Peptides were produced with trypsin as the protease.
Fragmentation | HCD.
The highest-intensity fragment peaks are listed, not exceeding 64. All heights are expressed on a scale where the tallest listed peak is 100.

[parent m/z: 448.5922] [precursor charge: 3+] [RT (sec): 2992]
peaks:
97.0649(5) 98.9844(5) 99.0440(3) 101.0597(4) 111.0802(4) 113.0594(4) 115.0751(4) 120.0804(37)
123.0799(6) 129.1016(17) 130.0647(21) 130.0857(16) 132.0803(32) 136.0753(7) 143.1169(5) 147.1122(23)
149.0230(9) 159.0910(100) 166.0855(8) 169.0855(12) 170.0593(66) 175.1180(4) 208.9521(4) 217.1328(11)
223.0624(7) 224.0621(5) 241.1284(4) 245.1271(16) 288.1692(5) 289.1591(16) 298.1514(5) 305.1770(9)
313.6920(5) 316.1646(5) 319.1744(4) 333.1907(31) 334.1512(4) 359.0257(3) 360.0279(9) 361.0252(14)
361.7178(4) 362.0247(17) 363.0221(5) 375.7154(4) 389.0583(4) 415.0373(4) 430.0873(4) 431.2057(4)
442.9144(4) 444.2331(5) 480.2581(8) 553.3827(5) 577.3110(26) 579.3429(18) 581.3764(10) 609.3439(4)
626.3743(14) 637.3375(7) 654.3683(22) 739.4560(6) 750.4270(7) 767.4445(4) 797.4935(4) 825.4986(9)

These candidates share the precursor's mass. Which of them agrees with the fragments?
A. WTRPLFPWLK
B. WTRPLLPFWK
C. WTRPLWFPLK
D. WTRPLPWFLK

The answer is B, WTRPLLPFWK.

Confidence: confident, 99%
What each peak is: immonium F (120.0804); y1-H2O (129.1016); y1-NH3 (130.0857); y1 (147.1122); immonium W (159.0910); internal-PF-CO (217.1328); internal-PF (245.1271); y4 2+ (289.1591); y2-NH3 (316.1646); b5-NH3 2+ (319.1744); y2 (333.1907); internal-FW (334.1512); b6-NH3 2+ (375.7154); internal-PFW (431.2057); precursor-NH3 3+ (442.9144); b3 (444.2331); y3 (480.2581); y4 (577.3110); y9 2+ (579.3429); a5 (626.3743); b5-NH3 (637.3375); b5 (654.3683); b6-NH3 (750.4270)